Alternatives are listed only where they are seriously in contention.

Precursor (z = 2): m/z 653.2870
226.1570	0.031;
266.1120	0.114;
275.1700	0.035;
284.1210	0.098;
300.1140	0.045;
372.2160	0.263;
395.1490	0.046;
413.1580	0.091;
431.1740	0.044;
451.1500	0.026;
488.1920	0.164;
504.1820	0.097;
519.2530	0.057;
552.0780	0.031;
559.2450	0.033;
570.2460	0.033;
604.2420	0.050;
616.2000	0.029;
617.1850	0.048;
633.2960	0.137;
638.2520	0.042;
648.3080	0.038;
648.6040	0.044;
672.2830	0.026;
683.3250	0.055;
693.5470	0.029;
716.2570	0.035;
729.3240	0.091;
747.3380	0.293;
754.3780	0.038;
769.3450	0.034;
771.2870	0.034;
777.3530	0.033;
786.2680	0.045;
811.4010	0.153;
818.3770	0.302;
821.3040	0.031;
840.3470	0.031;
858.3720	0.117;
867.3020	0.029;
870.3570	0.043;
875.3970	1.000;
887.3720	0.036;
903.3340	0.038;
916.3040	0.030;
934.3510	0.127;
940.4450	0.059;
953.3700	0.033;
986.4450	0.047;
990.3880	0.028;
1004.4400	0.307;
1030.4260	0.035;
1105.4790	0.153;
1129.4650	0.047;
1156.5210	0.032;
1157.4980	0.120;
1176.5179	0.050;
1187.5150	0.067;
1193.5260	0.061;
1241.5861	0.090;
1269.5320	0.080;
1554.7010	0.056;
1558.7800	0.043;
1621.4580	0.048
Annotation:
275.1700,y2
372.2160,y3
519.2530,y4
633.2960,y5
747.3380,y6
818.3770,y7
875.3970,y8
1004.4400,y9
1105.4790,y10
431.1740,b4
488.1920,b5
934.3510,b9
754.3780,y7-CH4SO
811.4010,y8-CH4SO
858.3720,y8-NH3
940.4450,y9-CH4SO
284.1210,b3-H2O
413.1580,b4-H2O
870.3570,b9-CH4SO
226.1570,internal PK
Proposed sequence: (ac)-ASTEGANNM(ox)PKQ
Match confidence: confident
Molecular formula: C51H84N16O22S
Calculated monoisotopic mass: 1304.5667 Da
Explained intensity: 63%

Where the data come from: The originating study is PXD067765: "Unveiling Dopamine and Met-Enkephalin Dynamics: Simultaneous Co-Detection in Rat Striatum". Sample species: Rattus norvegicus. Recorded for this sample: material: striatal slice releasate; extract: C18 microbead capture. Prep note: protease digestion skipped. Mass spectrometer used: timsTOF Pro 2.